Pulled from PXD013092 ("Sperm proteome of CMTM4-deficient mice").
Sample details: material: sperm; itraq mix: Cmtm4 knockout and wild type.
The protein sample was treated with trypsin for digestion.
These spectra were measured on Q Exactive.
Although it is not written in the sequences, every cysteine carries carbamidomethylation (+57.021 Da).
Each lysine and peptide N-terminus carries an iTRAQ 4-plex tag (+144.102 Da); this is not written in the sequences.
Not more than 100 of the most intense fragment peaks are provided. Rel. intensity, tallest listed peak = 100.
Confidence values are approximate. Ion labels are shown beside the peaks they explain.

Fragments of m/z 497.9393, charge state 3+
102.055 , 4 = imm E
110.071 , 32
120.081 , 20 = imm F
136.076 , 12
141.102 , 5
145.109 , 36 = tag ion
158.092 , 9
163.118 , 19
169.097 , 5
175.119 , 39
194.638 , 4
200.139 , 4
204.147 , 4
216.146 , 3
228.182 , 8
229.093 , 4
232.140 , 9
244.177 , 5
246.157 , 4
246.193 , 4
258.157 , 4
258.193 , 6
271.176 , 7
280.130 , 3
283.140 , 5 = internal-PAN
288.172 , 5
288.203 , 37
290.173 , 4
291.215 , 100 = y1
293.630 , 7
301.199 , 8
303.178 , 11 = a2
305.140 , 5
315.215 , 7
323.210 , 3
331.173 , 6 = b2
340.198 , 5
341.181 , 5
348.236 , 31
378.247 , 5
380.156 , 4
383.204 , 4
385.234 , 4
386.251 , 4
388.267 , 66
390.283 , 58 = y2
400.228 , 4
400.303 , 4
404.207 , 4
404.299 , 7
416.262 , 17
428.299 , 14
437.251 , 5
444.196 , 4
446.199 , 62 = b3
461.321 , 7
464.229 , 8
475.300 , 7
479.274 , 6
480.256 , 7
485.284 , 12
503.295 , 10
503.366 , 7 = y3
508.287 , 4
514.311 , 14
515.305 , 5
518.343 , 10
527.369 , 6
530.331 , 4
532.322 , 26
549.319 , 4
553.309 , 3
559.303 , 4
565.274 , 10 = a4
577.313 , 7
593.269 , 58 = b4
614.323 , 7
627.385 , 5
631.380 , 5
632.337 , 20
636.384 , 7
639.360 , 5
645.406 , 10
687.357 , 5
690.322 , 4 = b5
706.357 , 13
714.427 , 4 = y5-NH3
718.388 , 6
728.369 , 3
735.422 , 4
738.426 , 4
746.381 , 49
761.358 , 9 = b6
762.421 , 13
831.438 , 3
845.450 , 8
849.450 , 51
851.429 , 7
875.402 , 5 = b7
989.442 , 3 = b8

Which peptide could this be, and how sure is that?
GEDFPANNIVK (high)

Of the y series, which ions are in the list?
y1, y2 and y3.